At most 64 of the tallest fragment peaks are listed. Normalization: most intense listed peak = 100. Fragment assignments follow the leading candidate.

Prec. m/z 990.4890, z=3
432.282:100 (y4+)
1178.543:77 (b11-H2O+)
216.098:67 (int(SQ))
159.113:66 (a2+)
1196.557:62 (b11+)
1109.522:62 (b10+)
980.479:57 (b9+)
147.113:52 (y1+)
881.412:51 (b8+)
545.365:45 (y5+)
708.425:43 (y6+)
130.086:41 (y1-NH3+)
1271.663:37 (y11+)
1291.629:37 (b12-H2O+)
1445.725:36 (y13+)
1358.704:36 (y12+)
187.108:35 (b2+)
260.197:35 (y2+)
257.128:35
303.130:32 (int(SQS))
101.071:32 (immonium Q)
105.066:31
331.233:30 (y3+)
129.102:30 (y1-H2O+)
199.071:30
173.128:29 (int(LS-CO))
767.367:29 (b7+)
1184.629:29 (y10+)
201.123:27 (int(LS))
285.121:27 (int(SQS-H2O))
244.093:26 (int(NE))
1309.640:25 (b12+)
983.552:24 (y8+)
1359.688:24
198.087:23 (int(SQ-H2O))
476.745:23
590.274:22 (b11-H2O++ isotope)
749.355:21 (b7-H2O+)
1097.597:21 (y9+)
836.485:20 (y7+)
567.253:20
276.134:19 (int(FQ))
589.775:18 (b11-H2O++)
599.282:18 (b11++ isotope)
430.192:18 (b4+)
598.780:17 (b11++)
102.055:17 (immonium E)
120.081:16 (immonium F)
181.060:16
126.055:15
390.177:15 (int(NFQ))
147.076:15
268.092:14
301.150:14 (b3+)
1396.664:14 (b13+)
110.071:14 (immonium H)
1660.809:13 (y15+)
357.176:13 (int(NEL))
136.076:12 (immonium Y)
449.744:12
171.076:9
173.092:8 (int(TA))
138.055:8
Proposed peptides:
  SVNELSHNVESISQSSSSNFQYITALK, 0.99
Modified residues: none
Calculated mass: 2968.4414 Da
Source protein: Fibrinogen beta chain (FGB, F6PH38)
Taxon: Equus caballus
Observed mass: 2968.445 Da
Peptide ends: one end was not made by the enzyme

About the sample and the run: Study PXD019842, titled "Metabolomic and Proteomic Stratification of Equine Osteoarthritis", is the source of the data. Species: Equus caballus. Experimental condition: material: synovial fluid; extract: ProteoMiner depleted. The peptides result from digestion with trypsin. The experiment used Q Exactive as its mass spectrometer.